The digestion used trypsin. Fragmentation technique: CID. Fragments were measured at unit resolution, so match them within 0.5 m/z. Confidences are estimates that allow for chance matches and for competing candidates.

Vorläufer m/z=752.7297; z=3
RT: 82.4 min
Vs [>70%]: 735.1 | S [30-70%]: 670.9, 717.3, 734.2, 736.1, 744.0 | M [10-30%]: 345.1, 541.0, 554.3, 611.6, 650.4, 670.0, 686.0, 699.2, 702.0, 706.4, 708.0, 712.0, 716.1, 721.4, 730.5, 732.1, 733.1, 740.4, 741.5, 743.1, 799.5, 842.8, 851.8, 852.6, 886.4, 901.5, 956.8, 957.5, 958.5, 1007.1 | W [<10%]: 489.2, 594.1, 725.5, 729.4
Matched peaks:
957.5 y9
799.5 y7
956.8 b19^2
886.4 y8
851.8 y17^2
650.4 b13^2
686.0 b14^2 or y13-H2O^2
730.5 y14^2
554.3 b5
1007.1 b20^2
901.5 y18^2
345.1 y3
958.5 y9 13C
729.4 b15^2
594.1 b12^2
Ranked matches: {"LDILVN(+0.98)GAAGNFLASPEDLTPK": "50%", "LDILVNGAAGN(+0.98)FLASPEDLTPK": "25%"}
These differ only in where the modification sits.
Neutral mass: 2255.167 Da